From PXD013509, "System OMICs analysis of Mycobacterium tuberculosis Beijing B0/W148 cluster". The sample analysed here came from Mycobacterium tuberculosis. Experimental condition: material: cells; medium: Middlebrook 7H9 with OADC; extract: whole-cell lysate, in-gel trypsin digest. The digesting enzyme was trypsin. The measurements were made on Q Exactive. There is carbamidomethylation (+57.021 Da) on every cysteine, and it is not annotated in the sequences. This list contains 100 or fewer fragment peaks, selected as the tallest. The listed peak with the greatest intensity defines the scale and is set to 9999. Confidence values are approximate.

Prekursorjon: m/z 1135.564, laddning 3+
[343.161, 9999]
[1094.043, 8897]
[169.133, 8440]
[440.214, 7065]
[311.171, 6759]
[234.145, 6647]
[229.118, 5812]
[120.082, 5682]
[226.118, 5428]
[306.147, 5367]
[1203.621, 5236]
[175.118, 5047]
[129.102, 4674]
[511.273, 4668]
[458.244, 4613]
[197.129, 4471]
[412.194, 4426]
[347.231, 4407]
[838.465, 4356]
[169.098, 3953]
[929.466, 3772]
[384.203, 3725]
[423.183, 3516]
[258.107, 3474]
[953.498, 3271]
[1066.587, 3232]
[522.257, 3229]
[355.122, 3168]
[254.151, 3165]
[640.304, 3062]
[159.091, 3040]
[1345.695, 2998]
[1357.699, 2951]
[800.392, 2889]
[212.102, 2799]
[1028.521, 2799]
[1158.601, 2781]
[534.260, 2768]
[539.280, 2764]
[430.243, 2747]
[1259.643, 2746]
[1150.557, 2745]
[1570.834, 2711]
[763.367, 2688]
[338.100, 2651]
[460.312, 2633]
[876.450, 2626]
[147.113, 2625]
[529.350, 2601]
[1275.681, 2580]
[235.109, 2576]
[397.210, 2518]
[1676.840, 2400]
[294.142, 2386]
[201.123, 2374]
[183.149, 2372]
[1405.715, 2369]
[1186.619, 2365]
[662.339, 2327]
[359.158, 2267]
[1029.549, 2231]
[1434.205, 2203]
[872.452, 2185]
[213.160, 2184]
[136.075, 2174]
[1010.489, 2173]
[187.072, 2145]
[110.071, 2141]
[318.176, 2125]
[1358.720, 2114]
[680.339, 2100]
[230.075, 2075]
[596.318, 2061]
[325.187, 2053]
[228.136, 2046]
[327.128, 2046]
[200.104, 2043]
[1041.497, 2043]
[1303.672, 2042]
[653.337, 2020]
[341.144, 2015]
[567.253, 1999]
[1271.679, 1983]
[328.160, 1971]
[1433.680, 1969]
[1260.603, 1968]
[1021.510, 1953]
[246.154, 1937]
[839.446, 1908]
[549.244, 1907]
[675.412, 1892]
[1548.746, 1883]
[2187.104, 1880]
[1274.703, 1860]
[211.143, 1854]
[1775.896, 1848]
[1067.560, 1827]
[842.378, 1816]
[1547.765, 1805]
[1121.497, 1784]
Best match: IDNPVGGFSFALPAGWVESDAAHLDYGSALLSK
Posterior probability: 99%
Next best: -
Chemical formula: C156H230N38O48
Bonds covered: 21 of 32
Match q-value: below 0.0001
Peak identities: y1 +K = 147.11; y2 +S = 234.15; y3 +L = 347.23; y4 +L = 460.31; y7 +GSA = 675.41; y8 +Y = 838.47; y9 +D = 953.50; y10 +L = 1066.59; y11 +H = 1203.62; y13 +AA = 1345.70; y15 +SD = 1547.77; y16 +E = 1676.84; y17 +V = 1775.90; y21 = 2187.10; y21 2+ = 1094.04; y24 2+ +FAL = 1259.64; y28 2+ = 1433.68; y30 3+ +PV = 1021.51; b2 +ID = 229.12; b3 +N = 343.16; b4 +P = 440.21; b5 +V = 539.28; b7 +GG = 653.34; b8 +F = 800.39; y1-H2O = 129.10; y11-NH3 = 1186.62; b4-NH3 = 423.18; b5-NH3 = 522.26; a2 = 201.12; int. PAG = 226.12; int. PVG = 254.15; int. DAA = 258.11; int. SFA = 306.15; int. NPV = 311.17; int. DNP = 327.13; immonium H = 110.07; immonium F = 120.08; immonium Y = 136.08; immonium W = 159.09